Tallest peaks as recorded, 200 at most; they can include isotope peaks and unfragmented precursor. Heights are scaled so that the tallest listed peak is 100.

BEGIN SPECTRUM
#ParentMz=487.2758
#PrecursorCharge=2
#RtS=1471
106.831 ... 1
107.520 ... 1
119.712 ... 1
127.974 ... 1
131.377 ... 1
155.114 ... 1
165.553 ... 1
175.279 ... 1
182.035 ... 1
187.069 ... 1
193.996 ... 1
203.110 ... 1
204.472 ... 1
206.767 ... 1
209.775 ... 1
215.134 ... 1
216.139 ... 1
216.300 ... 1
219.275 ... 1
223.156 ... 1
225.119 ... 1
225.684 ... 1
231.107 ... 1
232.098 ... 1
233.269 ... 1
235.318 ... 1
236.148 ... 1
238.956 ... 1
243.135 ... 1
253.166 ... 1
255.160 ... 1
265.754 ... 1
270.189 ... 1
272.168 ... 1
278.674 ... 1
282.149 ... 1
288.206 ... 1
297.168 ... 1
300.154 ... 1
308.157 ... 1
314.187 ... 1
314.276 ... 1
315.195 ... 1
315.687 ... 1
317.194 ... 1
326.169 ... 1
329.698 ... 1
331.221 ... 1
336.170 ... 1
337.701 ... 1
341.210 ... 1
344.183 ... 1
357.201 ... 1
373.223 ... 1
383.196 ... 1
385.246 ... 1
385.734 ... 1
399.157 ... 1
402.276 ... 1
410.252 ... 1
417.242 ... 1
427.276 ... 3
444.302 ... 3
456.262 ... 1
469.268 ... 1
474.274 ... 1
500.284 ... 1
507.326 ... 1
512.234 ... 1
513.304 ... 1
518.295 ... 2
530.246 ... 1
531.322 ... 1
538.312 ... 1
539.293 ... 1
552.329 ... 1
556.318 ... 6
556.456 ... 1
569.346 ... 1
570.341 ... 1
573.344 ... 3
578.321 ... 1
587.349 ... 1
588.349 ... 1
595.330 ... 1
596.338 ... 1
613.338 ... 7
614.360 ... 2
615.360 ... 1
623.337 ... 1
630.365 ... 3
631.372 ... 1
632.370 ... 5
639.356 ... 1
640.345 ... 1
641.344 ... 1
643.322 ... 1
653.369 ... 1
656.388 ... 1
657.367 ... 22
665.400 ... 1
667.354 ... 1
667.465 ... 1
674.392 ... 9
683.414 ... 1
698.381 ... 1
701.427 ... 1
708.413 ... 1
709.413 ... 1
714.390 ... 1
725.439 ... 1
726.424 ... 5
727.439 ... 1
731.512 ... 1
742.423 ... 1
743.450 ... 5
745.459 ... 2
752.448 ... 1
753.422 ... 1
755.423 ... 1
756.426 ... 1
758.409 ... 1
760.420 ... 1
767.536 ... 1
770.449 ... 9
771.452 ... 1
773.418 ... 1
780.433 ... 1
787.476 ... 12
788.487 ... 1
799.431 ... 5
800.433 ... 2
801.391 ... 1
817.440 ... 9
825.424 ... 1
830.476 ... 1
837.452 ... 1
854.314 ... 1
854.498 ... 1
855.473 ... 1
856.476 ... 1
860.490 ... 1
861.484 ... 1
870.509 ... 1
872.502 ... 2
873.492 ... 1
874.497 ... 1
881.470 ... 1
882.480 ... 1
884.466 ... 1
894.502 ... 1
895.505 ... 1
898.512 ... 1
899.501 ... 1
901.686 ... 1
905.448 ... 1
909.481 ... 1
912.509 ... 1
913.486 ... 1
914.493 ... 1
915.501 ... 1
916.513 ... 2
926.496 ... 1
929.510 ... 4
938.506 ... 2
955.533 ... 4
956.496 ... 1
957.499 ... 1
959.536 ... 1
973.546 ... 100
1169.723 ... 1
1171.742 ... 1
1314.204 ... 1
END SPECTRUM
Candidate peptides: {"GELETLRR": 0.95, "GELTELRR": 0.05}
The order of two neighbouring residues is in doubt.
Mods: none
Molecular formula: C40H72N14O14
Monoisotopic mass: 972.5352 Da
Matched intensity: 63%
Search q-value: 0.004
Protein: Periplakin (PPL, O60437)
Taxon: Homo sapiens
Precursor neutral mass: 972.537 Da
Explained peaks, assuming the first:
973.546  prec
657.367  y5-NH3
787.476  y6
674.392  y5
770.449  y6-NH3
799.431  b7
427.276  y3-NH3
444.302  y3
916.513  y7
800.433  b7 13C
771.452  y6-NH3 13C
337.701  y5 2+
656.388  y5-H2O
500.284  ETLR internal
385.734  y6-NH3 2+
898.512  y7-H2O
300.154  b3
344.183  LET internal
512.234  b5-H2O
530.246  b5
643.322  b6
314.187  y2-NH3
326.169  LET-H2O internal
899.501  y7-NH3
331.221  y2
282.149  b3-H2O
187.069  b2

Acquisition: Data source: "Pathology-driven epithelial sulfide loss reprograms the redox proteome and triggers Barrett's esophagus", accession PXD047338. Sampled organism(s): Homo sapiens. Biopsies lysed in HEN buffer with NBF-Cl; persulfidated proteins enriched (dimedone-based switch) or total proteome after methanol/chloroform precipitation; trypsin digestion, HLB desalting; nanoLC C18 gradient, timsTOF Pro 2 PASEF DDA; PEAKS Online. Digest: trypsin. What were the spectra measured on? timsTOF Pro 2.